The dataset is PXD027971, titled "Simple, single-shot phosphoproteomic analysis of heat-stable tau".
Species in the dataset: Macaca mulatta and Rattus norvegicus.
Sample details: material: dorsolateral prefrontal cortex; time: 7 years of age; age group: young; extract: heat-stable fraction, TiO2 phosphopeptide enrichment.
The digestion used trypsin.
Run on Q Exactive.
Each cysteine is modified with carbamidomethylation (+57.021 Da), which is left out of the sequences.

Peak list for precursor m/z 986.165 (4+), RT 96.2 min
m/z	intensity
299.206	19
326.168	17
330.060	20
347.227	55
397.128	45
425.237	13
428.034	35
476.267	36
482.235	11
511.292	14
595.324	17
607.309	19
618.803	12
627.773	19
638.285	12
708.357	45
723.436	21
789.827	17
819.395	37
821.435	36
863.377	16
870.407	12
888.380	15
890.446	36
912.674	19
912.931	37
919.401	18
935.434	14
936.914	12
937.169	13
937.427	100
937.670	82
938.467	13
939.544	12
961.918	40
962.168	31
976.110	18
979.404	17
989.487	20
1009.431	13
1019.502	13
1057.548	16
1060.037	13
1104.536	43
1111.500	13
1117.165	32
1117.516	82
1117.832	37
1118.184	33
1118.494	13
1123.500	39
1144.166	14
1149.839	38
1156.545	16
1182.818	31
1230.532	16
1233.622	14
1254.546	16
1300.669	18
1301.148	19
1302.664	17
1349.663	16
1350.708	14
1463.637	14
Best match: VAKPDLVHQEAVDKEESYES[+79.9663]S[+79.9663]GEHES[+79.9663]LTMESLK (doubtful); VAKPDLVHQEAVDKEESY[+79.9663]ES[+79.9663]SGEHES[+79.9663]LTMESLK (doubtful); VAKPDLVHQEAVDKEESY[+79.9663]ESS[+79.9663]GEHES[+79.9663]LTMESLK (doubtful); VAKPDLVHQEAVDKEES[+79.9663]YES[+79.9663]SGEHES[+79.9663]LTMESLK (doubtful)
Precursor neutral mass: 3940.631 Da
Peak identities for the leading candidate:
- 299.206: b3
- 326.168: internal PDL
- 347.227: y3
- 425.237: internal PDLV
- 476.267: y4
- 511.292: b5
- 607.309: y5
- 627.773: y10^2+
- 708.357: y6
- 723.436: b7
- 821.435: y7
- 938.467: b17^2+
- 1019.502: y9-98
- 1156.545: y10-98
- 1182.818: y29^3+
- 1254.546: y10